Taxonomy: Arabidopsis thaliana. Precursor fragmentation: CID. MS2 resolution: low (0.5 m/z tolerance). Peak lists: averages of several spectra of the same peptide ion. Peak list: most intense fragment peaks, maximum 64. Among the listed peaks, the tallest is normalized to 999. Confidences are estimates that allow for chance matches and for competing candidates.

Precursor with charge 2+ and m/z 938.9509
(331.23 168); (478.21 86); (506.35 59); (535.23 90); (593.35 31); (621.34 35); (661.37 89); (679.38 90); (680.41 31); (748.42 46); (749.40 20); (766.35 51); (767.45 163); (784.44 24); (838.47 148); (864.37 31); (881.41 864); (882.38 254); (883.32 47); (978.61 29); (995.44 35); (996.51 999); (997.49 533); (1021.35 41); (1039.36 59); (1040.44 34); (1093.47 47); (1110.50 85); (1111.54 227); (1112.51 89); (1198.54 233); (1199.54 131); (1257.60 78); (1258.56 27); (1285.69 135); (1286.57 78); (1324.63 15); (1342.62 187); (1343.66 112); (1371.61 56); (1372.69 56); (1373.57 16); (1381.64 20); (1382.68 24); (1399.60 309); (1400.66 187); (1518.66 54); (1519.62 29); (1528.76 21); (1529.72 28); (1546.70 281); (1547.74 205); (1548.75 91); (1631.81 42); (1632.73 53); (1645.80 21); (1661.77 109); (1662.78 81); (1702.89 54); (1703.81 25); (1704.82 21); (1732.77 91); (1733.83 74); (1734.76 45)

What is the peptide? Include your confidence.
1. (itraq4)-ADFGGSSDGTAFNFLAR - very strong, 99%

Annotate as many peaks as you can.
996.51,y(9)
881.41,b(8)
997.49,y(9) iso1
1399.60,y(14)
1546.70,y(15)
882.38,b(8) iso1
1198.54,y(11)
1111.54,y(10)
1547.74,y(15) iso1
1342.62,y(13)
1400.66,y(14) iso1
331.23,b(2)
767.45,y(6)
838.47,y(7)
1285.69,y(12)
1199.54,y(11) iso1
1343.66,y(13) iso1
1661.77,y(16)
535.23,b(4)
679.38,b(6)
1112.51,y(10) iso1
661.37,b(6)-H2O
478.21,b(3)
1110.50,b(11)
1662.78,y(16) iso1
1257.60,b(12)
1286.57,y(12) iso1
506.35,y(4)
1039.36,b(10)
1372.69,b(13) iso1
1371.61,b(13)
1702.89,b(16)
1518.66,b(14)
766.35,b(7)
748.42,b(7)-H2O
1631.81,b(15)
1021.35,b(10)-H2O
1040.44,b(10) iso1
680.41,b(6) iso1
864.37,b(8)-NH3
1519.62,b(14) iso1
978.61,y(9)-H2O
1529.72,y(15)-NH3
1258.56,b(12) iso1
1703.81,b(16) iso1
1382.68,y(14)-NH3
1528.76,y(15)-H2O
1381.64,y(14)-H2O
1324.63,y(13)-H2O

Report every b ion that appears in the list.
b2, b3, b4, b6, b7, b8, b10, b11, b12, b13, b14, b15 and b16.

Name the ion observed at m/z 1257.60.
You are looking at b(12) at m/z 1257.60, which corresponds to the first 12 residues (ADFGGSSDGTAF), charge 1+.